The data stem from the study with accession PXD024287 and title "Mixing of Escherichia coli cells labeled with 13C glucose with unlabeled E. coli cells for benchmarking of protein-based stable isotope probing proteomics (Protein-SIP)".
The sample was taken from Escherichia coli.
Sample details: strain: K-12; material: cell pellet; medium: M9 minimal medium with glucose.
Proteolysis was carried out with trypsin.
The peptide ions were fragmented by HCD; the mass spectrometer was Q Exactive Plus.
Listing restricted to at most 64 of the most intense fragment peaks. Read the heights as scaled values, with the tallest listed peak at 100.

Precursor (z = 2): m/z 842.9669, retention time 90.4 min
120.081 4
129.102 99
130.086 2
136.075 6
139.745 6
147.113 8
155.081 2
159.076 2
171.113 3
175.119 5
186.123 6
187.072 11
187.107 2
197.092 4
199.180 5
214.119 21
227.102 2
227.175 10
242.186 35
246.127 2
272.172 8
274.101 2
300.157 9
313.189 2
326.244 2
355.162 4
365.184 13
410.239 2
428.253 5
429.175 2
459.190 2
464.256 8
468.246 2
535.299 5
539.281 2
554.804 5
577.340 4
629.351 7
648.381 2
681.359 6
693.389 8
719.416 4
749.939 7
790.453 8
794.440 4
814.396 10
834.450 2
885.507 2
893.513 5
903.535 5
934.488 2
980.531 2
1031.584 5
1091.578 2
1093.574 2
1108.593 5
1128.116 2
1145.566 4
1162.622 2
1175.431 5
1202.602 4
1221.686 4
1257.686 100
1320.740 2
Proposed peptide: GELKPEQLAAALVSMK (99%)
Modifications: none | Molecular formula: C74H129N19O23S | Bond coverage: 12 of 15 | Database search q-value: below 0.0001 | From protein: Bifunctional protein TrpGD (trpGD, P00904) | Precursor neutral mass: 1683.919 Da | Stretches of unproven order: G1-E2, P5-E6, S14-M15
Labelled peaks: 147.113 is y1, 365.184 is y3, 464.256 is y4, 577.340 is y5, 648.381 is y6, 719.416 is y7, 790.453 is y8, 903.535 is y9, 1031.584 is y10, 1257.686 is y12, 629.351 is y12(2+), 693.389 is y13(2+), 749.939 is y14(2+), 187.072 is b2, 300.157 is b3, 428.253 is b4, 1108.593 is b11, 554.804 is b11(2+), 1221.686 is b12, 1320.740 is b13, 129.102 is y1-H2O, 130.086 is y1-NH3, 410.239 is b4-H2O, 1091.578 is b11-NH3, 159.076 is a2, 834.450 is p-NH3(2+), 187.107 is int. VS, 214.119 is int. AAA, 227.102 is int. PE, 242.186 is int. LK, 313.189 is int. QLA, 355.162 is int. PEQ, 468.246 is int. PEQL, 539.281 is int. PEQLA